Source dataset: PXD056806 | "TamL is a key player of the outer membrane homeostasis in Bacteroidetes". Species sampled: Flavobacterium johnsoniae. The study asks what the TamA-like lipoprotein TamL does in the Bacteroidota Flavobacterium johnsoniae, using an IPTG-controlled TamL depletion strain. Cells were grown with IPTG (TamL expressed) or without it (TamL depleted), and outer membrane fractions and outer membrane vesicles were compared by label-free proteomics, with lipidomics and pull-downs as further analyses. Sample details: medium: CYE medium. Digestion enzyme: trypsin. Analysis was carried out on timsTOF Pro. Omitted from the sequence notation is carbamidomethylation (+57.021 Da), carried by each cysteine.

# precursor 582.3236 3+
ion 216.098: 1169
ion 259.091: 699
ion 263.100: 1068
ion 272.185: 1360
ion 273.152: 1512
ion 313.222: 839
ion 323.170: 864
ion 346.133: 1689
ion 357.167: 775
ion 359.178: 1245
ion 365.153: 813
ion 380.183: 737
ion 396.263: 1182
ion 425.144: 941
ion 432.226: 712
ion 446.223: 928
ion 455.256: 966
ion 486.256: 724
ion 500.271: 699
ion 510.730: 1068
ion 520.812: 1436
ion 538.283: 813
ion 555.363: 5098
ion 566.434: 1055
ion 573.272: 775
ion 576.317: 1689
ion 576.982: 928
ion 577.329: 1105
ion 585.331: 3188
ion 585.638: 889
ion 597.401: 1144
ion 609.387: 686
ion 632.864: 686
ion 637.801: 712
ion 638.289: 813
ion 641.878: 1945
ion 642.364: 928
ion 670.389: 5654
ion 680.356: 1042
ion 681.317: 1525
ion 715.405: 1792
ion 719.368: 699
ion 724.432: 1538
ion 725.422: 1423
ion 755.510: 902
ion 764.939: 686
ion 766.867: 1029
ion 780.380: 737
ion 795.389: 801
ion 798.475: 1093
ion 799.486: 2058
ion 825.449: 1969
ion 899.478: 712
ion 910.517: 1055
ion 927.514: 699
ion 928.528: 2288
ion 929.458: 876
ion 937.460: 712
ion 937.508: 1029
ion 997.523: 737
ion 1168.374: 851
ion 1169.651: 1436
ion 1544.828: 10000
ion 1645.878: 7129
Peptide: VTDFIELEKN(deam)GIIPR
Confidence in the match: high, 90%
Modifications: deamidation on N10
Formula: C79H129N19O25
Monoisotopic mass: 1743.9407 Da
Explained intensity: 51%
Bond coverage: 10 of 14
Neutral mass: 1743.949 Da
Ion assignments: int(DF) 263.10, y8-H2O^2 455.26, int(LEKN(deam)) 486.26, int(ELEK) 500.27, y9^2 520.81, b9^2 538.28, y5 555.36, precursor-H2O^3 576.32, y10^2 585.33, y11-H2O^2 632.86, y11^2 641.88, y6 670.39, y12^2 715.41, y7 798.48, y8-NH3 910.52, y8 927.51, b8-H2O 929.46, y10 1169.65, y13 1544.83, y14 1645.88